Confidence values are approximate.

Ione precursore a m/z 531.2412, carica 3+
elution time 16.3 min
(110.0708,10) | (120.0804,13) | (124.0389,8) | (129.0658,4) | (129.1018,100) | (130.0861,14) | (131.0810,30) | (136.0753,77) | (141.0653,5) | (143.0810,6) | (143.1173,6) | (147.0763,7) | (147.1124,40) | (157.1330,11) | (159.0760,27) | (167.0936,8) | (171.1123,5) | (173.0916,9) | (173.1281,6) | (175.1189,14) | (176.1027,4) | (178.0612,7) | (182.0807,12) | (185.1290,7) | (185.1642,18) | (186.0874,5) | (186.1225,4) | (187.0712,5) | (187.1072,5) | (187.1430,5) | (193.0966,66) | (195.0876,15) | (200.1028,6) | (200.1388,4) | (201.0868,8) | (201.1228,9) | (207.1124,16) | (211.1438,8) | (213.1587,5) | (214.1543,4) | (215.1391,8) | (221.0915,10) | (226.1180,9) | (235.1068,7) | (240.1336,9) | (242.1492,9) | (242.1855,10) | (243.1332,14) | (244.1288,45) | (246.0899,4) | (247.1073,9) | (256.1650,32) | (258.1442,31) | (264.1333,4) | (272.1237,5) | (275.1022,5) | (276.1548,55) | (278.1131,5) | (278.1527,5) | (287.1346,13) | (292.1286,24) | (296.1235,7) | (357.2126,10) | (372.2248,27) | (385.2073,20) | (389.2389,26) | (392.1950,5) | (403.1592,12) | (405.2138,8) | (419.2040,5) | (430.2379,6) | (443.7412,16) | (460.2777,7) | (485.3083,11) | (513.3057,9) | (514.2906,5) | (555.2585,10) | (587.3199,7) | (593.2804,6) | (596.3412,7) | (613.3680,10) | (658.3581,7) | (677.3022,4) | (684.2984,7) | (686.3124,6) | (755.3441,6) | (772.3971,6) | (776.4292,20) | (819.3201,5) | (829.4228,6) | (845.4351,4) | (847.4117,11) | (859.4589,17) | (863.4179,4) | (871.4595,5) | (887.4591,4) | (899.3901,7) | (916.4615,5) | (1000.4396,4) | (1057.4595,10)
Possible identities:
1. GYADKGTGSAEYNMK | 99%
Chemical formula: C67H102N18O25S | Calculated mass: 1590.6984 Da | Intensity explained: 32% | Backbone bonds with an ion: 12 of 14 | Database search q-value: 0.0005 | Specificity: one end was not made by the enzyme | Residues whose order the peaks leave open: G1-Y2, G8-S9
Peaks accounted for: 129.1018 y1-H2O | 130.0861 y1-NH3 | 136.0753 imm. Y | 147.1124 y1 | 193.0966 a2 | 221.0915 b2 | 264.1333 a3 | 278.1527 y2 | 292.1286 b3 | 392.1950 y3 | 555.2585 y4 | 593.2804 y11++ | 677.3022 y13-H2O++ | 684.2984 y5 | 686.3124 y13++ | 755.3441 y6 | 899.3901 y8 | 1000.4396 y9 | 1057.4595 y10

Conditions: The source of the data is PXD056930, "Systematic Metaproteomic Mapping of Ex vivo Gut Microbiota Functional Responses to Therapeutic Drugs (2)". Conditions of this sample: organism: human gut metagenome; material: feces (ex vivo cultured gut microbiota). Protease used: trypsin. The instrument was Orbitrap Exploris 480, and the fragmentation method was HCD.